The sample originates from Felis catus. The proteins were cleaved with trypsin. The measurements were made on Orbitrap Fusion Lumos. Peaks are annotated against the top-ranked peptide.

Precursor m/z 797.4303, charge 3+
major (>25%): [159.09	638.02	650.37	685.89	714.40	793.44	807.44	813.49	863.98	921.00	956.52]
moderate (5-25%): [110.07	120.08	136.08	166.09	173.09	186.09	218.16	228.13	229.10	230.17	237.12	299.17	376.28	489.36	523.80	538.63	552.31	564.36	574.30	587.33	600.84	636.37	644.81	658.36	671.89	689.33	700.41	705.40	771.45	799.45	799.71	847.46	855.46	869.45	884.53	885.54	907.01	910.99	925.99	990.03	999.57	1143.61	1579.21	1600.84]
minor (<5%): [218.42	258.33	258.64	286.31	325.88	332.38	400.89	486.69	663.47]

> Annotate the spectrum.
immonium F at 120.08, immonium W at 159.09, y1 at 166.09, AT internal at 173.09, NA internal at 186.09, LN internal at 228.13, cleaved tag at 230.17, y2 at 237.12, LNA internal at 299.17, b6++ at 523.80, b7++ at 552.31, b4 at 574.30, b8++ at 600.84, b9++ at 650.37, b10++ at 685.89, b5 at 689.33, b11-H2O++ at 705.40, b11++ at 714.40, b12++ at 807.44, b13-NH3++ at 855.46, b13++ at 863.98, b14++ at 921.00, b15++ at 956.52

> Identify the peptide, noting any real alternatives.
{"[+229.1629]-GATDDK[+229.1629]GPVAGWLNALEAF": "very strong, 99%"}